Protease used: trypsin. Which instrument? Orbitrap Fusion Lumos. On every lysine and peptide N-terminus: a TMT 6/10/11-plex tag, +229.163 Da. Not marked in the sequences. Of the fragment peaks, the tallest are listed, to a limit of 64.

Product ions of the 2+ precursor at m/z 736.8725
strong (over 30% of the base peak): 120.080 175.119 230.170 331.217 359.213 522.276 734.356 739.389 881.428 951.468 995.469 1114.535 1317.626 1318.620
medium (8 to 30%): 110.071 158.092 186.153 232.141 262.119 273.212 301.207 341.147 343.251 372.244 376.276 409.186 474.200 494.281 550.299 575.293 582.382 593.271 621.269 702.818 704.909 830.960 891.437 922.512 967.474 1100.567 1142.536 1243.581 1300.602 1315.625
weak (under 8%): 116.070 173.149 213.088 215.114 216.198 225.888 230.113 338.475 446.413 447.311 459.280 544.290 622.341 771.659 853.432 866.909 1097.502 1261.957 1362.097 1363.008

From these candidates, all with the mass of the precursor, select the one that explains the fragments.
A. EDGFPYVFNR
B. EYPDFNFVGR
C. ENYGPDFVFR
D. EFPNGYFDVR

B fits best.

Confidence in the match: confident, 99%
Fragment ions: [(175.119, "y1+ +R"), (232.141, "y2+ +G"), (739.389, "y6+"), (951.468, "y8+ +PD"), (1114.535, "y9+ +Y"), (359.213, "b1+ +E"), (522.276, "b2+ +Y"), (734.356, "b4+ +PD"), (881.428, "b5+ +F"), (995.469, "b6+ +N"), (1142.536, "b7+ +F"), (158.092, "y1-NH3+"), (215.114, "y2-NH3+"), (575.293, "y5-NH3+"), (1097.502, "y9-NH3+"), (331.217, "a1+"), (494.281, "a2+"), (853.432, "a5+"), (967.474, "a6+"), (213.088, "int. PD"), (262.119, "int. FN"), (409.186, "int. FNF"), (474.200, "int. PDFN"), (621.269, "int. PDFNF"), (120.080, "immonium F"), (230.170, "cleaved tag")]